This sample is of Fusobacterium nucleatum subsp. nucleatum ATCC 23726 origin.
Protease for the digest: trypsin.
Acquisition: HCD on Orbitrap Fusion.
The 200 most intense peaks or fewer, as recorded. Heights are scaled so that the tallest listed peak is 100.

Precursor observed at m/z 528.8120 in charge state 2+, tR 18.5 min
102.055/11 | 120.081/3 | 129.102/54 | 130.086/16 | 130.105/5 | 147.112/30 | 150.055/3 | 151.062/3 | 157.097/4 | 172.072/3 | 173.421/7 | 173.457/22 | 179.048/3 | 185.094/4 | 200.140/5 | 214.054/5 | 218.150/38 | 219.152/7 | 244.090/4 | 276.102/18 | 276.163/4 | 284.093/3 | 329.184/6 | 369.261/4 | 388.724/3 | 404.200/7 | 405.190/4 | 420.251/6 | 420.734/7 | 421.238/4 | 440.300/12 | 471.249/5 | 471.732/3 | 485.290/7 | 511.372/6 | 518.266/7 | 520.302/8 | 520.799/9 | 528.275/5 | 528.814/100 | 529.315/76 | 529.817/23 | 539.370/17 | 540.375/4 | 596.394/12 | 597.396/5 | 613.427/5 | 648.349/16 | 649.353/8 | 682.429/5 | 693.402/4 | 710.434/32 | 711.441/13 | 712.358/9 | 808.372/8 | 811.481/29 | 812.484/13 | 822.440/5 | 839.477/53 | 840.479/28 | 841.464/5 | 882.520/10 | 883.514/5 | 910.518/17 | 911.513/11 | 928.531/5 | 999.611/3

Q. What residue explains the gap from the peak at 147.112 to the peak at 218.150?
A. Gap of 71.038 observed, consistent with residue mass 71.037 for alanine (A).

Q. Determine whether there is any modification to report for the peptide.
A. Nope.

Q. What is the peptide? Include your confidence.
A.
  RVLAVGNEAK, probability 0.99

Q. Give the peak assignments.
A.
m/z 102.055: imm(E)
m/z 129.102: y1-H2O
m/z 130.086: y1-NH3
m/z 130.105: y1-H2O 13C
m/z 147.112: y1
m/z 157.097: int(VG)
m/z 172.072: int(GN)
m/z 200.140: y2-H2O
m/z 218.150: y2
m/z 219.152: y2 13C
m/z 329.184: y3-H2O
m/z 369.261: b3
m/z 440.300: b4
m/z 511.372: a5
m/z 518.266: y5
m/z 520.302: precursor-NH3++
m/z 520.799: precursor-NH3++ 13C
m/z 528.814: precursor++
m/z 529.315: precursor++ 13C
m/z 529.817: precursor++ 13C2
m/z 539.370: b5
m/z 540.375: b5 13C
m/z 596.394: b6
m/z 597.396: b6 13C
m/z 693.402: b7-NH3
m/z 710.434: b7
m/z 711.441: b7 13C
m/z 811.481: a8
m/z 812.484: a8 13C
m/z 822.440: b8-NH3
m/z 839.477: b8
m/z 840.479: b8 13C
m/z 882.520: y9-H2O
m/z 910.518: b9

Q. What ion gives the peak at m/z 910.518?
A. At m/z 910.518: b9, corresponding to the first 9 residues (RVLAVGNEA), charge 1+.

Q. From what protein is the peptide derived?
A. Cell shape-determining protein MreB (ppx2, D5RB70), residues 47 to 56.

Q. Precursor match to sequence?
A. theoretical_mz=528.8116; error=+0.7 ppm.

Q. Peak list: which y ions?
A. y1, y2 and y5.